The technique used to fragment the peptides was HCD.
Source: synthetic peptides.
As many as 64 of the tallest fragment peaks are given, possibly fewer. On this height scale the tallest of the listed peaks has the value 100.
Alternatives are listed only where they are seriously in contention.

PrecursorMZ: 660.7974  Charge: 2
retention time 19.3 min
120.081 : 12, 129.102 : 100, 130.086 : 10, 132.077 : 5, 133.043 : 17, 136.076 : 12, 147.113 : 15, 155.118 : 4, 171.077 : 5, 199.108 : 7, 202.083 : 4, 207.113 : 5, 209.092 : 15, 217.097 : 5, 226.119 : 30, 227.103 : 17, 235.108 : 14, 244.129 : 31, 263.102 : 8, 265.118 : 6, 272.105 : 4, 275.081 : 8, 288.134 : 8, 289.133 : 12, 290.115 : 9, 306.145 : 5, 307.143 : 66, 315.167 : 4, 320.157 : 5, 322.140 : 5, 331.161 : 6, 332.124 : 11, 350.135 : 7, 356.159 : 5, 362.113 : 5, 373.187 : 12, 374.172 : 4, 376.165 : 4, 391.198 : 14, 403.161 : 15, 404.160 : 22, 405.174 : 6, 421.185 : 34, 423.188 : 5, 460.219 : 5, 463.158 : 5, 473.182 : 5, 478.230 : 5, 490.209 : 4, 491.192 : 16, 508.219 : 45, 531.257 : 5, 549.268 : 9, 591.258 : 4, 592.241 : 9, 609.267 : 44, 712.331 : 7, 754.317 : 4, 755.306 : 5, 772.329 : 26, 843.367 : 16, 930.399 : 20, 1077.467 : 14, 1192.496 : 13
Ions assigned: y1 at 147.11, y2 at 307.14, y3 at 421.19, y4 at 508.22, y5 at 609.27, y6 at 772.33, y7 at 843.37, y8 at 930.40, y9 at 1077.47, y10 at 1192.50, b2 at 244.13, b3 at 391.20, b4 at 478.23, b5 at 549.27, b6 at 712.33, y1-H2O at 129.10, y1-NH3 at 130.09, y2-H2O at 289.13, y2-NH3 at 290.12, y3-NH3 at 404.16, y4-H2O at 490.21, y4-NH3 at 491.19, y5-H2O at 591.26, y5-NH3 at 592.24, y6-H2O at 754.32, y6-NH3 at 755.31, b2-H2O at 226.12, b2-NH3 at 227.10, b3-H2O at 373.19, b3-NH3 at 374.17, b4-H2O at 460.22, b5-H2O at 531.26, internal SN at 202.08, internal FS-CO at 207.11, internal FS-H2O at 217.10, internal FS at 235.11, internal DF at 263.10, internal YT at 265.12, internal NC[Carbamidomethyl] at 275.08, internal FSA-H2O at 288.13, internal FSA at 306.15, internal SAY at 322.14, internal DFS-H2O at 332.12, internal DFS at 350.14, internal SNC[Carbamidomethyl] at 362.11, internal SAYT at 423.19, internal TSNC[Carbamidomethyl] at 463.16, Imm-F at 120.08, Imm-C(cam) at 133.04, Imm-Y at 136.08
Proposed peptide: KDFSAYTSNC[Carbamidomethyl]K
Assignment confidence: secure, 99%
Modified residues: carbamidomethylation on C10
Monoisotopic mass: 1319.5816 Da
Precursor error: -1.0 ppm
Matched intensity: 89%
Observed mass: 1319.580 Da